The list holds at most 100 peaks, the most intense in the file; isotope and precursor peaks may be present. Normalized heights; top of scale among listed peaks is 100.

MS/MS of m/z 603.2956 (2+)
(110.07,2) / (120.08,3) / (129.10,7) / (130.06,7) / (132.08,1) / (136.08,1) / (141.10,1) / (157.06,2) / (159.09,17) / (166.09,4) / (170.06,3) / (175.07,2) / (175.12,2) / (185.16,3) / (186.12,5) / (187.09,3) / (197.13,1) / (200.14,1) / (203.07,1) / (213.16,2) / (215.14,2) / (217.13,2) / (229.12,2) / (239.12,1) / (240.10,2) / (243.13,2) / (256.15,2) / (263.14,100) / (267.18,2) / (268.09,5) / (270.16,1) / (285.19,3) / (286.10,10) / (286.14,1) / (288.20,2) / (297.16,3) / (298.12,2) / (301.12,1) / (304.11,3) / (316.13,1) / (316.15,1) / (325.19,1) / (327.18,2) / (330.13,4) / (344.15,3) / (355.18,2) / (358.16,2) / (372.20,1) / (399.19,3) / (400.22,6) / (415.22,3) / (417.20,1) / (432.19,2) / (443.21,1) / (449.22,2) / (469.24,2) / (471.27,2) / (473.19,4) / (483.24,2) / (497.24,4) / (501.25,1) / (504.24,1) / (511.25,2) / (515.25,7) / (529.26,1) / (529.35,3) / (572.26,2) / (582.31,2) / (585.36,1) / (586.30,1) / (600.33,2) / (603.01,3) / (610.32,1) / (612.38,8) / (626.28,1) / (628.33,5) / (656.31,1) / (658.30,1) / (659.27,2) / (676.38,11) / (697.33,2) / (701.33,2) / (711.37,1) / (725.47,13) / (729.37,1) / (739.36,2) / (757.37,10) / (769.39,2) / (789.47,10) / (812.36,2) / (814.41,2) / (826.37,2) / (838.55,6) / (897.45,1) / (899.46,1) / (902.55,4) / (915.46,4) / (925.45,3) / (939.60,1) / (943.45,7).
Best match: GKVDDIEWPF
Chance of being right: 0.99
Chemical formula: C57H80N12O17 | Explained intensity: 53% | From protein: RRM domain-containing protein (sqd-1, Q4W5P0) | Species: Caenorhabditis elegans
Annotated peaks: [(263.14, "y(2)"), (159.09, "immonium W"), (757.37, "b(7)"), (943.45, "b(8)"), (515.25, "b(5)"), (400.22, "b(4)"), (628.33, "b(6)"), (186.12, "b(2)"), (915.46, "a(8)"), (330.13, "int(VDD)"), (473.19, "int(DDIE)"), (166.09, "y(1)"), (497.24, "b(5)-H2O"), (120.08, "immonium F"), (344.15, "int(DDI)"), (285.19, "b(3)"), (925.45, "b(8)-H2O"), (267.18, "b(3)-H2O"), (449.22, "y(3)"), (739.36, "b(7)-H2O"), (215.14, "int(IE-CO)"), (243.13, "int(IE)"), (229.12, "int(DI)"), (358.16, "int(DIE)"), (298.12, "int(EW-H2O)"), (316.13, "int(EW)"), (443.21, "int(VDDI)"), (610.32, "b(6)-H2O"), (729.37, "a(7)")]

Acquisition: The material is from Caenorhabditis elegans. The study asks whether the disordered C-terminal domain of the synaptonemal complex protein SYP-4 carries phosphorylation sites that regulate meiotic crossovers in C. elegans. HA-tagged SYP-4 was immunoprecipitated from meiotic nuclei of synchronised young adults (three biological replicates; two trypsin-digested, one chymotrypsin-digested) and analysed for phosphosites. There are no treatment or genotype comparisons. Conditions of this sample: strain: syp-4::ha(ie29); gfp::cosa-1(meIs8); genotype: HA-tagged SYP-4, GFP-tagged COSA-1; material: meiotic nuclei from germline; time: young adult (48 hours after L1); medium: peptone-enriched nematode growth medium with E. coli OP50; treatment: bait: anti-HA antibody (SYP-4::HA); extract: anti-HA immunoprecipitation, in-gel digestion. Proteolysis was carried out with chymotrypsin.